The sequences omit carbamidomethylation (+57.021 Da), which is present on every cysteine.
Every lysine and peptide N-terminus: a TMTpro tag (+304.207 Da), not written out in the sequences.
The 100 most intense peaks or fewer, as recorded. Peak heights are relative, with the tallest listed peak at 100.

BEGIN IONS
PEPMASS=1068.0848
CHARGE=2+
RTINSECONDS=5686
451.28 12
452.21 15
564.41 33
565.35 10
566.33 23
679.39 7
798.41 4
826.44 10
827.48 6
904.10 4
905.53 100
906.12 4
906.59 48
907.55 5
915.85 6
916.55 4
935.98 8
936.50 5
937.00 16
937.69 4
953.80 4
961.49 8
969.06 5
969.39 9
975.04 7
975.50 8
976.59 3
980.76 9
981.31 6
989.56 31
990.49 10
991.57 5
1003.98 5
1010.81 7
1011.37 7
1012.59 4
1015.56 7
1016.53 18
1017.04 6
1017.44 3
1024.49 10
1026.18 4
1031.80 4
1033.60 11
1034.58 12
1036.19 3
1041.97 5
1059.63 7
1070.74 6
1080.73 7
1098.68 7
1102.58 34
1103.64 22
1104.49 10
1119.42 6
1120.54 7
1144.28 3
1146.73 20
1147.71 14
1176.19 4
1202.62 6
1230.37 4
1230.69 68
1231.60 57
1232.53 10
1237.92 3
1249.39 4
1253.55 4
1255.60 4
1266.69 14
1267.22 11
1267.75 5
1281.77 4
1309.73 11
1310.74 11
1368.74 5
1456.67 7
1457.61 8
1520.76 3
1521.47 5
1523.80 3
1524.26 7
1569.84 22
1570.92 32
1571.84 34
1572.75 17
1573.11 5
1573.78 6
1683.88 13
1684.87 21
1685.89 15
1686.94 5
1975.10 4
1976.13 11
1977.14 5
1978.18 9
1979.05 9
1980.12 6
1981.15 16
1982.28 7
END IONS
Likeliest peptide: FNPYYLQPEDLK, 99%
Monoisotopic mass: 2134.1596 Da
Explained intensity: 58%
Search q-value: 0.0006
Order not fixed by the main ion series: P3-Y4, P8-E9
Annotation: 451.28 is y1, 452.21 is b1, 564.41 is y2, 565.35 is y2 isotope, 566.33 is b2, 679.39 is y3, 798.41 is a4, 826.44 is b4, 827.48 is b4 isotope, 905.53 is y5, 961.49 is a5, 989.56 is b5, 990.49 is b5 isotope, 1015.56 is y6-H2O, 1016.53 is y6-NH3, 1033.60 is y6, 1102.58 is b6, 1103.64 is b6 isotope, 1146.73 is y7, 1147.71 is y7 isotope, 1202.62 is a7, 1230.69 is b7, 1231.60 is b7 isotope, 1309.73 is y8, 1310.74 is y8 isotope, 1456.67 is b9, 1569.84 is y10, 1571.84 is b10, 1572.75 is b10 isotope, 1683.88 is y11, 1684.87 is b11, 1685.89 is b11 isotope

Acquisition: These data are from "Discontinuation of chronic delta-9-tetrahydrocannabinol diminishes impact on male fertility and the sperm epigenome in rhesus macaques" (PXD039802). Origin (species): Macaca mulatta. Recorded for this sample: run type: fraction series; material: seminal fluid; mixed conditions: pre-THC, moderate THC, heavy THC and post-discontinuation samples plus pooled reference. The peptides come from proteins digested with trypsin. Spectra were acquired on Orbitrap Fusion. Expect fragment mass errors of up to 0.5 m/z.